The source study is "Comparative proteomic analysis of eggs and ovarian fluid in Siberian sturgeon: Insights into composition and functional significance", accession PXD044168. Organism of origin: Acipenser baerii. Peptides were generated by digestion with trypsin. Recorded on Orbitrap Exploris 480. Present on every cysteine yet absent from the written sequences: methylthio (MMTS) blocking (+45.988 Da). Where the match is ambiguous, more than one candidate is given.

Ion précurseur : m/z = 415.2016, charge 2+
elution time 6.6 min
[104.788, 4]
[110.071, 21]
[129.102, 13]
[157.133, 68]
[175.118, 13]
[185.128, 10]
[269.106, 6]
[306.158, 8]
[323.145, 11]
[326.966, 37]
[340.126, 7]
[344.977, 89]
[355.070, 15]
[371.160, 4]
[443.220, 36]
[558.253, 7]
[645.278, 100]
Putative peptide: AISDHMR
Est. probability: 0.99
Elemental formula: C33H56N12O11S
Precursor error: -3.1 ppm
Explained intensity: 64%
Bond coverage: 5 of 6
Precursor neutral mass: 828.389 Da
Residues whose order the peaks leave open: A1-I2
Peak labels: imm H 110.071, a2 157.133, y1 175.118, b2 185.128, internal-HM 269.106, y2 306.158, y5++ 323.145, internal-SDH 340.126, y3 443.220, y4 558.253, y5 645.278